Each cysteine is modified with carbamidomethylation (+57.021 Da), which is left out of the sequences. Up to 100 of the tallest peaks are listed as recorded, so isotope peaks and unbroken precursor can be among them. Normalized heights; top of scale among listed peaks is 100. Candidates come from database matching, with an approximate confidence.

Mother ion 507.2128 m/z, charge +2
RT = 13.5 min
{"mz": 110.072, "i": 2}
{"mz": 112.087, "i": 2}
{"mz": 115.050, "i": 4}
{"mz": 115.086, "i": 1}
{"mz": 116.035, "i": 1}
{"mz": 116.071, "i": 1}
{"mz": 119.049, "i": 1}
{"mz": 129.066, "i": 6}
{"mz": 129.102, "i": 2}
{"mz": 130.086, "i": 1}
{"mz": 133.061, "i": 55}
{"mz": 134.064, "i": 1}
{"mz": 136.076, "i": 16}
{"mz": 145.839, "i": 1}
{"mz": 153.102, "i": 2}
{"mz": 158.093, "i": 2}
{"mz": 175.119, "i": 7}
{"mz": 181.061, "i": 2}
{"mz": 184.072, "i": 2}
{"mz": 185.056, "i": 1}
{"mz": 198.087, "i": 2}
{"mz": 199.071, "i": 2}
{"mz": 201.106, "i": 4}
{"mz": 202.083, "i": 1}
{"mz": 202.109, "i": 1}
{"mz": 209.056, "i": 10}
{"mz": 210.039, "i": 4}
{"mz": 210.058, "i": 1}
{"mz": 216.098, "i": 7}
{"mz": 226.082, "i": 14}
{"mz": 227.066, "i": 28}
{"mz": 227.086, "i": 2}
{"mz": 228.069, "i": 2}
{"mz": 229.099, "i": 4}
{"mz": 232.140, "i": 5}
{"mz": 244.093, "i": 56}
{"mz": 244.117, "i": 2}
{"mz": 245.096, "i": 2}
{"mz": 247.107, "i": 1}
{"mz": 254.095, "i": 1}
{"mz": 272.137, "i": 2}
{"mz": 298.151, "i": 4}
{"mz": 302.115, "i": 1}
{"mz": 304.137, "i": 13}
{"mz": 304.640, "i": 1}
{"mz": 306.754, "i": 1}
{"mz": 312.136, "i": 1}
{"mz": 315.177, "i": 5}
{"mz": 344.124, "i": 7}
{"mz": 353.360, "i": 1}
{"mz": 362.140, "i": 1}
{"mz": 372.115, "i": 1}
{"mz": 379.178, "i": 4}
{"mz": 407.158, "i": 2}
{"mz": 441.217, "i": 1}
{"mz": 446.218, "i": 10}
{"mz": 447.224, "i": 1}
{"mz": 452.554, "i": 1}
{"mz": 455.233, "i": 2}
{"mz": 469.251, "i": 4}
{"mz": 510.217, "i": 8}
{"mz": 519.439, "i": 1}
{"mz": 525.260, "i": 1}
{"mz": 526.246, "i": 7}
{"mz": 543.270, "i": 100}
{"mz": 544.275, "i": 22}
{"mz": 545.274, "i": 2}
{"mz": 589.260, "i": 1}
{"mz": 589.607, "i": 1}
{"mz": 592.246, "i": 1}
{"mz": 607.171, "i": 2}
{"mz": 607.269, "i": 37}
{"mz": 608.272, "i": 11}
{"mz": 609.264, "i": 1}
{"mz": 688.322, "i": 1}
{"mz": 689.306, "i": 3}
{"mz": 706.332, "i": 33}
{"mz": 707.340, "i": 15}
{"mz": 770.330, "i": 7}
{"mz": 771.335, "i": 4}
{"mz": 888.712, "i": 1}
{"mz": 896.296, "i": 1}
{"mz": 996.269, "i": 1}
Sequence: DQYPMM[Oxidation]GR
Assignment confidence: probable
Other candidates: DQYPM[Oxidation]MGR [outside chance]
The doubt is over which residue is modified.
Modified residues: oxidation on M6; Molecular formula: C41H64N12O14S2; Matched intensity: 73%; Backbone bonds with an ion: 6 of 7; Observed mass: 1012.411 Da; Order not shown by the fragments: D1-Q2
Peak assignments for the first candidate: 543.270 = y5-CH4SO, 244.093 = b2, 607.269 = y5, 706.332 = y6-CH4SO, 227.066 = b2-NH3, 544.275 = y5-CH4SO 13C, 136.076 = imm. Y, 707.340 = y6-CH4SO 13C, 226.082 = b2-H2O, 304.137 = y5++, 608.272 = y5 13C, 446.218 = y4-CH4SO, 510.217 = y4, 175.119 = y1, 770.330 = y6, 216.098 = a2, 315.177 = y3-CH4SO, 232.140 = y2, 771.335 = y6 13C, 201.106 = internal-PM-CO, 379.178 = y3, 229.099 = internal-PM, 245.096 = b2 13C, 158.093 = y1-NH3, 228.069 = b2-NH3 13C, 407.158 = b3, 545.274 = y5-CH4SO 13C2, 272.137 = y5-CH4SO++, 112.087 = imm. R-NH3, 227.086 = b2-H2O 13C, 447.224 = y4-CH4SO 13C, 304.640 = y5++ 13C, 202.109 = internal-PM-CO 13C

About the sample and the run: The biological source of the sample is Arabidopsis thaliana. The sample: material: seedlings, 3 days old; strain: Col-0; genotype: wild type (no FLAG tag); extract: anti-FLAG immunoprecipitate; method: in-gel digest, nanoLC-MS/MS Q Exactive. Proteins were subjected to digestion with trypsin. Fragmented by HCD.